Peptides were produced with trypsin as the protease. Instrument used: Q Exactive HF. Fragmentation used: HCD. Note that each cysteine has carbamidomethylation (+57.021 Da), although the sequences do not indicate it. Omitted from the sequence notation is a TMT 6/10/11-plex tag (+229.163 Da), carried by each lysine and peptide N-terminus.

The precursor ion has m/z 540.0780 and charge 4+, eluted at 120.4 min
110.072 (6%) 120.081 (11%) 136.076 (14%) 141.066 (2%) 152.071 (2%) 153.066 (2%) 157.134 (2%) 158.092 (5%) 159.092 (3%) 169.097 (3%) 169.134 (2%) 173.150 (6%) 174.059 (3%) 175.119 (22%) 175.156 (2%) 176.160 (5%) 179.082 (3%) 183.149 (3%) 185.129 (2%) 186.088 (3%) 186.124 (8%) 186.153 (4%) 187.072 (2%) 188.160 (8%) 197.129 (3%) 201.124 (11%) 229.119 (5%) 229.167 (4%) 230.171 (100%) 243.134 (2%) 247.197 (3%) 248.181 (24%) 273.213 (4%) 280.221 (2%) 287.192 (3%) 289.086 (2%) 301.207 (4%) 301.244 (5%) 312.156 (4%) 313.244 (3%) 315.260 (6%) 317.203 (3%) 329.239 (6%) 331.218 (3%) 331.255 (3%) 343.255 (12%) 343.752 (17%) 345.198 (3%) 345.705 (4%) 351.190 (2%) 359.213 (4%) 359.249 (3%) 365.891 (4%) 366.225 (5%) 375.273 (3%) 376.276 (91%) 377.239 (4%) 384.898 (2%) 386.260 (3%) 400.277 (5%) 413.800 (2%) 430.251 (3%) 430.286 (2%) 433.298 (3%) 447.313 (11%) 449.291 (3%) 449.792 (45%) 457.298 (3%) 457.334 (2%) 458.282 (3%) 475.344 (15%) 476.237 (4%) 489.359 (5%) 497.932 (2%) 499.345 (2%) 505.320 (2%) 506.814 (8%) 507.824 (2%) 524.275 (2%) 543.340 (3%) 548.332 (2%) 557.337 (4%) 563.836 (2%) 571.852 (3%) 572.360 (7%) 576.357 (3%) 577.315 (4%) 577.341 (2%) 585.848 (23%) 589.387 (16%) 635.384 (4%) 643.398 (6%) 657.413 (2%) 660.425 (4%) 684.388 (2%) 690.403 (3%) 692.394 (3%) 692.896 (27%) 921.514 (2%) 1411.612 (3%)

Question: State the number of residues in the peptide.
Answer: A total of 14 residues.

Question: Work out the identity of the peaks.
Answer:
whole tag 230.171
a1 301.244
b1 329.239
b2^2 343.752
y1-17 359.249
y1 376.276
b4^2 449.792
y2-18 457.334
y2 475.344
b5^2 506.814
b6-18^2 548.332
b6^2 557.337
y3-17 572.360
b7-17^2 577.341
b7^2 585.848
y3 589.387
b8^2 635.384
y4-17 643.398
y4 660.425
b9-17^2 684.388
b9^2 692.896

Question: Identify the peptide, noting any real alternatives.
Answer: VKPDNTGVDLANVK
ID confidence: confident, 99%